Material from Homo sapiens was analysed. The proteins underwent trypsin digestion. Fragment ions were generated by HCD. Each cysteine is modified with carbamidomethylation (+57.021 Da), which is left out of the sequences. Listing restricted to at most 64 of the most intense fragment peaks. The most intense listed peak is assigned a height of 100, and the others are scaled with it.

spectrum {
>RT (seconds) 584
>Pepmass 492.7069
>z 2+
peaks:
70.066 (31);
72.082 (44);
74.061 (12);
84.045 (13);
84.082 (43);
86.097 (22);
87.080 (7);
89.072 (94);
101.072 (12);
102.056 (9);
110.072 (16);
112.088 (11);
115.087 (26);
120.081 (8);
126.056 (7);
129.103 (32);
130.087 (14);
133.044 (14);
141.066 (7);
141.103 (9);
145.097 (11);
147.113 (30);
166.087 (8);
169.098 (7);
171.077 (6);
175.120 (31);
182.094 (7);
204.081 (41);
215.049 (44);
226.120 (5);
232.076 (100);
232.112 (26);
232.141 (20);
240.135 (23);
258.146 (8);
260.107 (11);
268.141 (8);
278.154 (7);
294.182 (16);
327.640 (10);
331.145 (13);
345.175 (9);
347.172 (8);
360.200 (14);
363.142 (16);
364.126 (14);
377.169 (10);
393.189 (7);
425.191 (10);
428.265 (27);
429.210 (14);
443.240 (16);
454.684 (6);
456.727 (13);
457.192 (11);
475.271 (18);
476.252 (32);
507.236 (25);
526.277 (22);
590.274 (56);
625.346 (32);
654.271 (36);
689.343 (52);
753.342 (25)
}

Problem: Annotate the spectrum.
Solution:
imm V	72.082
imm Q-NH3	84.045
imm Q	101.072
imm R-NH3	112.088
imm C(cam)	133.044
y(1)	175.120
a(2)	204.081
b(2)	232.076
y(2)	232.141
y(5)++	327.640
b(3)	331.145
y(3)	360.200
y(7)-CH4SO++	425.191
y(4)-CH4SO	443.240
y(7)++	457.192
y(4)	507.236
y(5)-CH4SO	590.274
y(5)	654.271
y(6)-CH4SO	689.343
y(6)	753.342

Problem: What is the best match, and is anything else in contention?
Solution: ACVM(ox)M(ox)QGR
Confidence in the match: high, 99%

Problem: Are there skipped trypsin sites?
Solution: It has none.